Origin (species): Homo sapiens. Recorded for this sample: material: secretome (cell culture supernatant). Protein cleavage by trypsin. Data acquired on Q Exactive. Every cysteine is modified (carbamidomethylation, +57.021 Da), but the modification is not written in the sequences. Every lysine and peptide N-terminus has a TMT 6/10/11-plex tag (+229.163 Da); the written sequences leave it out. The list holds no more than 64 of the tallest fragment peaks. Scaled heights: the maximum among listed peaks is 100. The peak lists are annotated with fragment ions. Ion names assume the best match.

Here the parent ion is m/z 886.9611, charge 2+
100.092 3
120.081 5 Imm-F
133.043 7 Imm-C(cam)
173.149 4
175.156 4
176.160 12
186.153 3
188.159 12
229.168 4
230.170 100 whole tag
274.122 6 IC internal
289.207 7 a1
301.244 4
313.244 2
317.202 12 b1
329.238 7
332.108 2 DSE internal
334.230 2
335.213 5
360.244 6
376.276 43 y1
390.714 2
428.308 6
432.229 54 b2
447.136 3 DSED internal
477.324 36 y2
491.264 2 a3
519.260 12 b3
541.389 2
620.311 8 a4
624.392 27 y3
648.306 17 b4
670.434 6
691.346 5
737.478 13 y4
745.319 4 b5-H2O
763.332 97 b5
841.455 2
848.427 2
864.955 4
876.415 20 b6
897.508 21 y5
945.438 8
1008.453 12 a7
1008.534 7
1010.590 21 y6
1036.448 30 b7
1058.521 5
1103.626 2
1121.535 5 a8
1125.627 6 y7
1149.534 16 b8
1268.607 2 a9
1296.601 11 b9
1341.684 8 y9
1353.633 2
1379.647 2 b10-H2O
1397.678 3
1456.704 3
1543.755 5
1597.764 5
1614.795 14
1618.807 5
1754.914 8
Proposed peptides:
- SDSEDICLFTK (99%)
Monoisotopic mass: 1771.9068 Da; Explained intensity: 79%; Source protein: Ribosomal L1 domain-containing protein 1 (RSL1D1, O76021); Residues: 90-100; Precursor neutral mass: 1771.908 Da; Order taken from the database: none